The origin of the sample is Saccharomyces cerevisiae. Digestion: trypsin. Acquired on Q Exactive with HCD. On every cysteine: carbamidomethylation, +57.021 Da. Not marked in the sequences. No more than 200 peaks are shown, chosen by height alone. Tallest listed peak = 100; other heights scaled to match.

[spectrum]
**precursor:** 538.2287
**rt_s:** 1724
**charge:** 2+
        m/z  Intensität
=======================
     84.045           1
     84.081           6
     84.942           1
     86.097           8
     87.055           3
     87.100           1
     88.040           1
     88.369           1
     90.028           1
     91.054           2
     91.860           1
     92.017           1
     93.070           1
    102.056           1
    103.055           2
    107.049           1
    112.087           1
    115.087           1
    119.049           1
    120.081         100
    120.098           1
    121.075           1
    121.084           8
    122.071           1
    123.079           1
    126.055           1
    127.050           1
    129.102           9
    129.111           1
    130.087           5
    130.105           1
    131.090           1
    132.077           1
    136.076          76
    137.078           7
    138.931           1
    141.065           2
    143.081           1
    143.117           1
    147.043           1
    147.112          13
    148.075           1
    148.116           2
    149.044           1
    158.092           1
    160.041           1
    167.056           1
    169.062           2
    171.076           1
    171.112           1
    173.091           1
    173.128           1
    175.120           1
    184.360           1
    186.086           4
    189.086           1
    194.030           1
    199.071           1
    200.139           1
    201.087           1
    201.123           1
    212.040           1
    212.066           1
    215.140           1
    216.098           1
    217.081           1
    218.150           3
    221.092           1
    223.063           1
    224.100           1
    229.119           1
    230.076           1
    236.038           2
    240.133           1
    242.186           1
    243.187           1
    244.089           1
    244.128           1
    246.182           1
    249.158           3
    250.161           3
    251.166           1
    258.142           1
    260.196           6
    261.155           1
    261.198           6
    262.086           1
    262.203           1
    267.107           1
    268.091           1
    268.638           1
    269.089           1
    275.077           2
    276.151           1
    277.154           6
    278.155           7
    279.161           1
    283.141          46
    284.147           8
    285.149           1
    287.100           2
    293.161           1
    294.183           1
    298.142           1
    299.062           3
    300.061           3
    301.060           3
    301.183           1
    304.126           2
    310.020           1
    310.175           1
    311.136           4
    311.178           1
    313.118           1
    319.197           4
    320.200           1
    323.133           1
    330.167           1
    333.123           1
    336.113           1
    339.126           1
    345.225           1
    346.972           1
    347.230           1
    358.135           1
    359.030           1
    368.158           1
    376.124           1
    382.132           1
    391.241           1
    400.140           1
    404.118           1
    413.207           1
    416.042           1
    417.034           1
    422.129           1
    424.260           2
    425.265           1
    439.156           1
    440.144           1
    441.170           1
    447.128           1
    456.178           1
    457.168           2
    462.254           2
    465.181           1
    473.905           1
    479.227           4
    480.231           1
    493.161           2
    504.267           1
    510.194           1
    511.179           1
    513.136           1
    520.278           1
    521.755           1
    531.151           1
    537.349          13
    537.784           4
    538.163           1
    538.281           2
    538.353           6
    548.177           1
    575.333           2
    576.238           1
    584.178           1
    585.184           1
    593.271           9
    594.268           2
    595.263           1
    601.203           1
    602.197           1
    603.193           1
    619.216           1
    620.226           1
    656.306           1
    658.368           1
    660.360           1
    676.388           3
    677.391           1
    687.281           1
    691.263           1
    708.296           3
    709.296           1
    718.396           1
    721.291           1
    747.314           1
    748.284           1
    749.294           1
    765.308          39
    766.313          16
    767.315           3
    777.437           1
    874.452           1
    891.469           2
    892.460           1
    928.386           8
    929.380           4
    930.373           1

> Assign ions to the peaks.
120.081 imm F, 136.076 imm Y, 283.141 a2, 147.112 y1, 129.102 y1-H2O, 593.271 y5, 284.147 a2 iso1, 121.084 imm F iso1, 928.386 y8, 137.078 imm Y iso1, 84.081 imm K-NH3, 130.087 y1-NH3, 319.197 y3, 311.136 b2, 479.227 y4, 218.150 y2, 708.296 y6, 87.055 imm N, 275.077 internal-NC, 148.116 y1 iso1, 287.100 internal-GDN, 748.284 y7-NH3, 130.105 y1-H2O iso1, 576.238 y5-NH3, 709.296 y6 iso1, 200.139 y2-H2O, 201.123 y2-NH3, 368.158 b3, 301.183 y3-H2O, 747.314 y7-H2O, 221.092 internal-YG, 480.231 y4 iso1, 691.263 y6-NH3, 447.128 internal-GDNC, 173.091 internal-TA, 131.090 y1-NH3 iso1, 285.149 a2 iso2, 320.200 y3 iso1, 456.178 y8-NH3^2, 88.040 imm D, 333.123 internal-CTA, 262.086 internal-CT, 230.076 internal-DN, 376.124 internal-NCT

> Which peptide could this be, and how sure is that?
FYGDNCTAK
Est. probability: 99%
Likely interfering peptide: ANNTTIDTVK/2 at m/z 538.78, with 186.086 b2, 246.182 y2, 347.230 y3, 462.254 y4, 676.388 y6, 777.437 y7